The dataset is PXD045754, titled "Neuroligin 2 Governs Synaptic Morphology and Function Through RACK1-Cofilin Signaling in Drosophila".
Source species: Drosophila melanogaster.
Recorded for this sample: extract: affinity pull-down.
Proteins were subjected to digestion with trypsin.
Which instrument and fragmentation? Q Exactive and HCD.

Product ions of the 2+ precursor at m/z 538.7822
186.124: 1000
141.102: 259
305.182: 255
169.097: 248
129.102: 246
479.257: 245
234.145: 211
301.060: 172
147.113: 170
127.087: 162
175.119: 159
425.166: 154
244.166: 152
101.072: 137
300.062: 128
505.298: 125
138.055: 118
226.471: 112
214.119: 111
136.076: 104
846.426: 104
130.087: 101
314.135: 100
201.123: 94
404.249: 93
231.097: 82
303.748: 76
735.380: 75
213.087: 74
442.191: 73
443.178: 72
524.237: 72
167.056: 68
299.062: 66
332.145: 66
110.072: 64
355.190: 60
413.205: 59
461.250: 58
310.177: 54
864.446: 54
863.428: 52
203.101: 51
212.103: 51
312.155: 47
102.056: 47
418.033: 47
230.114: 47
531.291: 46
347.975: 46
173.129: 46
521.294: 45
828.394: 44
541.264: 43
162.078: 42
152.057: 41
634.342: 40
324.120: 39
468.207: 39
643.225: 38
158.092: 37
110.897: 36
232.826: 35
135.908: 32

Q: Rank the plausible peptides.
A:
1. NVQTETVASK (prob. 0.99)

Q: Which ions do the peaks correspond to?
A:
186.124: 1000 a2
141.102: 259 ?
305.182: 255 y3
169.097: 248 ?
129.102: 246 y1-H2O
479.257: 245 ?
234.145: 211 y2
301.060: 172 ?
147.113: 170 y1
127.087: 162 ?
175.119: 159 ?
425.166: 154 ?
244.166: 152 ?
101.072: 137 imm(Q)
300.062: 128 ?
505.298: 125 y5
138.055: 118 ?
226.471: 112 ?
214.119: 111 b2
136.076: 104 ?
846.426: 104 y8-NH3
130.087: 101 y1-NH3
314.135: 100 internal TET-H2O
201.123: 94 ?
404.249: 93 y4
231.097: 82 ?
303.748: 76 ?
735.380: 75 ?
213.087: 74 ?
442.191: 73 ?
443.178: 72 ?
524.237: 72 ?
167.056: 68 ?
299.062: 66 ?
332.145: 66 internal TET
110.072: 64 ?
355.190: 60 ?
413.205: 59 ?
461.250: 58 ?
310.177: 54 ?
864.446: 54 ?
863.428: 52 ?
203.101: 51 ?
212.103: 51 ?
312.155: 47 ?
102.056: 47 imm(E)
418.033: 47 ?
230.114: 47 ?
531.291: 46 ?
347.975: 46 ?
173.129: 46 ?
521.294: 45 ?
828.394: 44 ?
541.264: 43 ?
162.078: 42 ?
152.057: 41 ?
634.342: 40 y6
324.120: 39 ?
468.207: 39 ?
643.225: 38 ?
158.092: 37 ?
110.897: 36 ?
232.826: 35 ?
135.908: 32 ?

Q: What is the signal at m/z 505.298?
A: The peak at m/z 505.298 is assigned to y5, which represents the last 5 residues (TVASK), charge 1+.

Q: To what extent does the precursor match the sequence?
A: The m/z should be 538.7828 in theory, so the error is -1.0 ppm.